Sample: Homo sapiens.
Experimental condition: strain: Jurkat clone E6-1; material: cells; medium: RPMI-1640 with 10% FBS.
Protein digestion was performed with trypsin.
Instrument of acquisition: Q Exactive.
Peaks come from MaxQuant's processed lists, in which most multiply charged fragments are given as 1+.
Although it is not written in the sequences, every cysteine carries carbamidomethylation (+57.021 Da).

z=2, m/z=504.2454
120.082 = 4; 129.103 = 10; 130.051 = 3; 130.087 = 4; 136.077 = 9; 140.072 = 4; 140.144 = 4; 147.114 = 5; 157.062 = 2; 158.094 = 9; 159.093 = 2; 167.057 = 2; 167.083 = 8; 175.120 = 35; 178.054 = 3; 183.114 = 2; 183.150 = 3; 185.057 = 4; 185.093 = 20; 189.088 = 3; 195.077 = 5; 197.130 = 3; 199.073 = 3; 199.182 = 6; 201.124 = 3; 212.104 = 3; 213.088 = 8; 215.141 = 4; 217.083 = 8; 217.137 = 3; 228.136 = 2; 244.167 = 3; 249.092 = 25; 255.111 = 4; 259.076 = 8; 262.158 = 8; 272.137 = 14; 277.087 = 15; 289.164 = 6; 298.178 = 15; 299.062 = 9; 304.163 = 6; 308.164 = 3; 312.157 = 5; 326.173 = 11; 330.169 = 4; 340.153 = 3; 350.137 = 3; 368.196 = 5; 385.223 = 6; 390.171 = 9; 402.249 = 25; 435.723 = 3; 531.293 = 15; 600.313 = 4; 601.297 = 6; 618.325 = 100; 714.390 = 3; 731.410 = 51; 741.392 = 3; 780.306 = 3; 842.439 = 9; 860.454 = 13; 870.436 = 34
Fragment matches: 175.120 = y(1) +R; 304.163 = y(2) +E; 531.293 = y(5) +AVG; 618.325 = y(6) +S; 731.410 = y(7) +L; 860.454 = y(8) +E; 277.087 = b(2) +M(+15.99)E; 390.171 = b(3) +L; 158.094 = y(1)-17; 600.313 = y(6)-18; 601.297 = y(6)-17; 714.390 = y(7)-17; 842.439 = y(8)-18; 213.088 = b(2)-64; 259.076 = b(2)-18; 326.173 = b(3)-64; 249.092 = a(2); 183.114 = internal LS-18; 201.124 = internal LS; 228.136 = internal AVG; 312.157 = internal ELS-18; 330.169 = internal ELS
Ranking: {"M(+15.99)ELSAVGER": "near certain"}
Calculated mass: 1006.4753 Da
Backbone bonds with an ion: 6 of 8
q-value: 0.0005
Order taken from the database: A5-G7